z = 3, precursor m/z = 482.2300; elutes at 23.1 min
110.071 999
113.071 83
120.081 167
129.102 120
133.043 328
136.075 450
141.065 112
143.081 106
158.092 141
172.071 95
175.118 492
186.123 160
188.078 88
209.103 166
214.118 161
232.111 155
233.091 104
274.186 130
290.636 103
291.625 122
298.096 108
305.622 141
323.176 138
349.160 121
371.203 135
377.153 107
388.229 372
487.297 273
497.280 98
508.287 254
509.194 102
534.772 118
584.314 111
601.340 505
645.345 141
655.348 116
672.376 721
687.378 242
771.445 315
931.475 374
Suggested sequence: M[Oxidation]SAAHC[Carbamidomethyl]VANVNVR
How sure: confident, 98%
Modified residues: oxidation on M1 and carbamidomethylation on C6; Calculated mass: 1443.6711 Da; Share of listed intensity explained: 66%; Bonds covered: 9 of 12; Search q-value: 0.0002; Species: Homo sapiens; Measured neutral mass: 1443.668 Da; Residues the ladder does not order: M1-A4
Marked peaks:
110.071 999 immonium H
113.071 83 ?
120.081 167 ?
129.102 120 ?
133.043 328 immonium C(cam)
136.075 450 ?
141.065 112 ?
143.081 106 int(AA)
158.092 141 y1-NH3+
172.071 95 ?
175.118 492 y1+
186.123 160 int(NV-CO)
188.078 88 ?
209.103 166 int(AH)
214.118 161 int(NV)
232.111 155 ?
233.091 104 ?
274.186 130 y2+
290.636 103 ?
291.625 122 ?
298.096 108 int(HC[Carbamidomethyl])
305.622 141 ?
323.176 138 ?
349.160 121 ?
371.203 135 y3-NH3+
377.153 107 ?
388.229 372 y3+
487.297 273 y4+
497.280 98 ?
508.287 254 ?
509.194 102 ?
534.772 118 y9++
584.314 111 y5-NH3+
601.340 505 y5+
645.345 141 ?
655.348 116 y6-NH3+
672.376 721 y6+
687.378 242 ?
771.445 315 y7+
931.475 374 y8+

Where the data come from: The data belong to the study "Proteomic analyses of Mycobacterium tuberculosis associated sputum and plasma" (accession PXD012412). Species listed for the study: Mycobacterium tuberculosis and Homo sapiens. The proteins had been digested by trypsin. Spectra from Q Exactive, fragmentation method HCD.